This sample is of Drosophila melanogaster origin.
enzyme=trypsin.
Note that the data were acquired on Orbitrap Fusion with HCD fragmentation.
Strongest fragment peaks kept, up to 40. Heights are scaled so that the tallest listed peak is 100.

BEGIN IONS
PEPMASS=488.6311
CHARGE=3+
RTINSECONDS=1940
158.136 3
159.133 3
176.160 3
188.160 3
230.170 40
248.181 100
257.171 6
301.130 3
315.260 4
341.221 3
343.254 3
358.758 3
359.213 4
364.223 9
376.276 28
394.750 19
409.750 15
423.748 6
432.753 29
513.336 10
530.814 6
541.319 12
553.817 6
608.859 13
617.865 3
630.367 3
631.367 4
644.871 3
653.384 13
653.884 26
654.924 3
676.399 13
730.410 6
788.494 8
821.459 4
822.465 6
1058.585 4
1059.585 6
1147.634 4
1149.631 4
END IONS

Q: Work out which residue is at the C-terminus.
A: Lysine, symbol K.

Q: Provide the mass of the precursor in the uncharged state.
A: Subtract 1.00728 from the m/z and multiply the result by 3: 1462.871 Da.

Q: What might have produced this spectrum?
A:
- [+229.1629]-LAQFVYHK[+229.1629] (confidence 98%)

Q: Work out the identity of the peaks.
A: tag ion 230.170; y2^2+ 257.171; a1 315.260; b1 343.254; y1 376.276; y2 513.336; y3 676.399; b5 788.494

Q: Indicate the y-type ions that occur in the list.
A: y1, y2 and y3.

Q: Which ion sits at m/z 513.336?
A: The peak at m/z 513.336 comes from y2, that is, the last 2 residues (HK), charge 1+.